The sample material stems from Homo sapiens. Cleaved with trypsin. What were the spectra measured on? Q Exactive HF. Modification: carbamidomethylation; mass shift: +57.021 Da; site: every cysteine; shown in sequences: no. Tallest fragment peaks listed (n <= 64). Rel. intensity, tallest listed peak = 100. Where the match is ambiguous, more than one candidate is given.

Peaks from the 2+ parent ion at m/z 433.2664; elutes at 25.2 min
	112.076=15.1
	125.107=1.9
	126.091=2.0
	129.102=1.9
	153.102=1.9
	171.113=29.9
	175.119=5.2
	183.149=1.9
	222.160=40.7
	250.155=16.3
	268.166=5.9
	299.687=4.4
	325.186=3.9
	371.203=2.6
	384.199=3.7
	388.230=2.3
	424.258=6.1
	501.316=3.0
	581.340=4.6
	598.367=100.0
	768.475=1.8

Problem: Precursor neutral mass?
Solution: By the relation M = (m/z − 1.00728) × 2, M is 864.518 Da.

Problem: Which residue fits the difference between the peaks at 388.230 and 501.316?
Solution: The two peaks differ by 113.086; this matches leucine or isoleucine (L/I), residue mass 113.084.

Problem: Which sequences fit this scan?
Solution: [+42.0106]-PKPINVR (confidence 0.95)

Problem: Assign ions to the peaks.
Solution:
ion	m/z
a1	112.076
y1	175.119
b2-H2O	250.155
b2	268.166
y5++	299.687
PIN internal	325.186
y3-NH3	371.203
y3	388.230
p-H2O++	424.258
y4	501.316
y5-NH3	581.340
y5	598.367